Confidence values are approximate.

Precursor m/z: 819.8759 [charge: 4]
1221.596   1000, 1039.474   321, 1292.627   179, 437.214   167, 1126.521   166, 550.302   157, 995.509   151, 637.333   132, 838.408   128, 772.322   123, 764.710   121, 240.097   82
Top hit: IGEHISGGSSGGSSAGGSQGGEQAPEAEYEEVKK - probable
Modified residues: none
Elemental formula: C134H210N40O56
Precursor mass error: -2.1 ppm
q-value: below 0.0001
Neutral mass: 3275.474 Da
Order not shown by the fragments: I1-H4, G7-S9, S10-G12, S14-Q23, P25-E26, A27-K34
Fragment matches: [(437.214, "b4"), (550.302, "b5"), (637.333, "b6"), (838.408, "b9"), (995.509, "y8"), (1039.474, "b12"), (1126.521, "b13"), (1221.596, "y10"), (1292.627, "y11")]

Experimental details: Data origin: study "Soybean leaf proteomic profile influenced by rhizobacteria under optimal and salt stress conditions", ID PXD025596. The origin of the sample is Glycine max. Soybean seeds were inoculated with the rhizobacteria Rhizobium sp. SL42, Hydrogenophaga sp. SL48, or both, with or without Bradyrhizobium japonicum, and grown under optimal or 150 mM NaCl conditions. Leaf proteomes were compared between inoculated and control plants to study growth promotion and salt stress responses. Sample conditions: material: leaf; setting: growth chamber, vermiculite; time: 28 days after planting. Protease: trypsin. The peptides were measured on Q Exactive HF.